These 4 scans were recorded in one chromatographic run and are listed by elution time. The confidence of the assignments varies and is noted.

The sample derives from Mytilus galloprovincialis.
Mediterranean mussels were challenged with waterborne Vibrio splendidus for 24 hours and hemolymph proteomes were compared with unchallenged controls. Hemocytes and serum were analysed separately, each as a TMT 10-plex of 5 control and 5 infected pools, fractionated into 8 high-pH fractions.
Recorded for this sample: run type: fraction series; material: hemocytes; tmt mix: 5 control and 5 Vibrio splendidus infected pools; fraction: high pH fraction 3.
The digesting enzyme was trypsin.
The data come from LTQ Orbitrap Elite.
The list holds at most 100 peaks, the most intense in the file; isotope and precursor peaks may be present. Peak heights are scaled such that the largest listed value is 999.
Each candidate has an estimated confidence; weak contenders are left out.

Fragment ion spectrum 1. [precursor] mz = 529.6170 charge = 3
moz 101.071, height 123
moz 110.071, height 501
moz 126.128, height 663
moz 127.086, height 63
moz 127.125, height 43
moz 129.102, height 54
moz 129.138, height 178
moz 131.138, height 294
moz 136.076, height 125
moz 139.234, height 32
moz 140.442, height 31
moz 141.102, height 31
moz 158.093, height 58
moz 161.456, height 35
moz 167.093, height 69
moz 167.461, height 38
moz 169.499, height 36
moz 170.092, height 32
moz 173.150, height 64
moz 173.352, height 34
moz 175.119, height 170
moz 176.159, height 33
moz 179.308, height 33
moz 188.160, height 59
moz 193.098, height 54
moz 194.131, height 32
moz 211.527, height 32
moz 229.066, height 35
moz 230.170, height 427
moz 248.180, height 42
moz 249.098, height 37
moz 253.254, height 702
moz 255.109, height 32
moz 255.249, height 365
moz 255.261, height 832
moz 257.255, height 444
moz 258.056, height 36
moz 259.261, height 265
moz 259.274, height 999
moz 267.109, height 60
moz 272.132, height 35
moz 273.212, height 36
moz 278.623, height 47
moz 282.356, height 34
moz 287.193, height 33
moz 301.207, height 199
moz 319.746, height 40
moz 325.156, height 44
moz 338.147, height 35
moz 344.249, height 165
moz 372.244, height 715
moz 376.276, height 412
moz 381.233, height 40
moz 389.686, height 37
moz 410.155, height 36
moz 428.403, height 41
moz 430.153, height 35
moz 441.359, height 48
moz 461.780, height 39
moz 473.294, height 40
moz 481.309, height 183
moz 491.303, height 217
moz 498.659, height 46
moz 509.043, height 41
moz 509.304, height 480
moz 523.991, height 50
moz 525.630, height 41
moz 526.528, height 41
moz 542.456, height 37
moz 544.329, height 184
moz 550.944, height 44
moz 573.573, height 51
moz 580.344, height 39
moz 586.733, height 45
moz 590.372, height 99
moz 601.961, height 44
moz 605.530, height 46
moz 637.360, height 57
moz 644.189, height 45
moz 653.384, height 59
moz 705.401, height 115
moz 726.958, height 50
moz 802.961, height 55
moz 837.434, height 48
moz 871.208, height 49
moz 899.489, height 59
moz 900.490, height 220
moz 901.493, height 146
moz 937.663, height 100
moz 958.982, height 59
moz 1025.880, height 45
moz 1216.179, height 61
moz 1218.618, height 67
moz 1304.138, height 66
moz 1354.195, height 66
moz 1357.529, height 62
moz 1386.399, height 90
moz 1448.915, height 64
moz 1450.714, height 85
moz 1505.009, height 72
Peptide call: [+229.1629]-AAHQNMDVDK[+229.1629]
Probability: 0.98
Peak labels: immonium Q 101.071 | immonium H 110.071 | reporter 126.128 | reporter 127.125 | reporter 129.138 | reporter 131.138 | intact tag 230.170 | a1+ 273.212 | b1+ 301.207 | a2+ 344.249 | b2+ 372.244 | y1+ 376.276 | y2-H2O+ 473.294 | a3+ 481.309 | y2+ 491.303 | b3+ 509.304 | y3+ 590.372 | b4+ 637.360 | y4+ 705.401

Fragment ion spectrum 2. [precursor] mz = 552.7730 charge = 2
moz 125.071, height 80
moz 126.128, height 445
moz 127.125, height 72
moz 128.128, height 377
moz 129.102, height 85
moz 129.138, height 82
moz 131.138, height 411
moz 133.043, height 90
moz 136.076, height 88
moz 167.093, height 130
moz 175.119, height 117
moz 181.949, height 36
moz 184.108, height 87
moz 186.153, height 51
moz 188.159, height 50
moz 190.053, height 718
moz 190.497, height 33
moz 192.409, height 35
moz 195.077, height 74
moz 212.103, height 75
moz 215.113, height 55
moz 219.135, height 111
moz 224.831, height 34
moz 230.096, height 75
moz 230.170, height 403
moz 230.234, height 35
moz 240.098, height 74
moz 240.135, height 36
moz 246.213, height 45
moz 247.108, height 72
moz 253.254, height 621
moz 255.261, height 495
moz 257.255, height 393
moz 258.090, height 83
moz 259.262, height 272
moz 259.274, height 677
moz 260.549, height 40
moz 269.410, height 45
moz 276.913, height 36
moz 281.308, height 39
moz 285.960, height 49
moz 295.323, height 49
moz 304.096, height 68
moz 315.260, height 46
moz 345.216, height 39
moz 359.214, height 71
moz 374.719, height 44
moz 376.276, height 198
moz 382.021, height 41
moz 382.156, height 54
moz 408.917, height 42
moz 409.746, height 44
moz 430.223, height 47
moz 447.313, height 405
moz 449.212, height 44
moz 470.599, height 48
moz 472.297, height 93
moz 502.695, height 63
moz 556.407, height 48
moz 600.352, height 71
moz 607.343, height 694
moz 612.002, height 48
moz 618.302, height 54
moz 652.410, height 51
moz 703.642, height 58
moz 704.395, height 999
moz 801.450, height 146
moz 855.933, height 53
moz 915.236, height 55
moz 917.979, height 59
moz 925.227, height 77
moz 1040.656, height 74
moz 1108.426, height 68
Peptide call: [+42.0106]-M[+15.9949]NPPC[+57.0215]AK[+229.1629]
Probability: 0.90
Peak labels: reporter 126.128 | reporter 127.125 | reporter 128.128 | reporter 129.138 | reporter 131.138 | immonium C(cam) 133.043 | b1+ 190.053 | intact tag 230.170 | b2-CH4SO+ 240.098 | b2+ 304.096 | y1+ 376.276 | y2+ 447.313 | y3+ 607.343 | y4+ 704.395 | y5+ 801.450

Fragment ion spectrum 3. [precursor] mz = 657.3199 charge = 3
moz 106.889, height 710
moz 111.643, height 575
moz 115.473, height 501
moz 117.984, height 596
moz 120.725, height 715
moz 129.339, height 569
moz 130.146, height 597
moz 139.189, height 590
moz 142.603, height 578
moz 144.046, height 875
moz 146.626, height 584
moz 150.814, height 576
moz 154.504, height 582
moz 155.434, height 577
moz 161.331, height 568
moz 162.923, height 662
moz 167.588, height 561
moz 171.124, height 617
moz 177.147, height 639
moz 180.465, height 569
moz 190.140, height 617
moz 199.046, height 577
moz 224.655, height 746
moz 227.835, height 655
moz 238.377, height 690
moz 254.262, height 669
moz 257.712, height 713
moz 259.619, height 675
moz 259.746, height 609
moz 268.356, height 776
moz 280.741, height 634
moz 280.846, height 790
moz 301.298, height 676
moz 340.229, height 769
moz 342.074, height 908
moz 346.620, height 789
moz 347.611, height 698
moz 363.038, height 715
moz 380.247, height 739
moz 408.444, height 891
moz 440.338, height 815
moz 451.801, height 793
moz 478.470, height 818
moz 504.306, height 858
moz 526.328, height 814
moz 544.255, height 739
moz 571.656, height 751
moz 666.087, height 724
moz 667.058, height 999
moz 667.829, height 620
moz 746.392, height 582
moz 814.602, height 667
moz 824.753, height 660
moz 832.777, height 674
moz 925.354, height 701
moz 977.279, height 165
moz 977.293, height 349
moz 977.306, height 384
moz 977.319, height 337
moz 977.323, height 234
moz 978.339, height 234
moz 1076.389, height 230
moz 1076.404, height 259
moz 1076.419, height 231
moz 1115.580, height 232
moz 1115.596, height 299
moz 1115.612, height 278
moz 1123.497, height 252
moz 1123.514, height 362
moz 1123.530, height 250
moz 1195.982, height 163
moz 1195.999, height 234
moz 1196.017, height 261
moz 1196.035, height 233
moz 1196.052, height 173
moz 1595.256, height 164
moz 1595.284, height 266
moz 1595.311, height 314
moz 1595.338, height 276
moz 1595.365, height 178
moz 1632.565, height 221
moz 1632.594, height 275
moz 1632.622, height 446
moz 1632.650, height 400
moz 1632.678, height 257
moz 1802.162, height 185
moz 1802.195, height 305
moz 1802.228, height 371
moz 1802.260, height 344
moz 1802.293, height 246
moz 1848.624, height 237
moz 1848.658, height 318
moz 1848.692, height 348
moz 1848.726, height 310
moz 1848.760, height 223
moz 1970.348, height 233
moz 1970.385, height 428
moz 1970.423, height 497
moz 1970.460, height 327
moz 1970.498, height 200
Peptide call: no reliable match

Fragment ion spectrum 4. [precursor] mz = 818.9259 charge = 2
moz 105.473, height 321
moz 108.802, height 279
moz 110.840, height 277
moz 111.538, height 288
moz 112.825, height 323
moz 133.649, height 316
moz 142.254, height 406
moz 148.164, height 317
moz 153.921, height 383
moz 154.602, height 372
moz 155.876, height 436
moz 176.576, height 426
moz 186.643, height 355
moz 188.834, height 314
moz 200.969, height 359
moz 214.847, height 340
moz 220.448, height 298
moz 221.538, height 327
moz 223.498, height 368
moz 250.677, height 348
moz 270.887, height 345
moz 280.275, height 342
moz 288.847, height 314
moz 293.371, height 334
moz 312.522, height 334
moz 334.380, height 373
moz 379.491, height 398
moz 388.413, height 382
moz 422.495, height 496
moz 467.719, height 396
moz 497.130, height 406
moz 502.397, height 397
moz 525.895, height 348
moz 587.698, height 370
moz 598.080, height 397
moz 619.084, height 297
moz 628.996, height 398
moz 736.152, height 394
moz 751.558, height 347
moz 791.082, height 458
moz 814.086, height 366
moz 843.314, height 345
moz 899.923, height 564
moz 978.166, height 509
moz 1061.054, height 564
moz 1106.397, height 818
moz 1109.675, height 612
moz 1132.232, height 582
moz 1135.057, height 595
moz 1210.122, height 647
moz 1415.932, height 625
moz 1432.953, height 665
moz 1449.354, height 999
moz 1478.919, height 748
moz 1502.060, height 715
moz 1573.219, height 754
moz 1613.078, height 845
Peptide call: no peptide assigned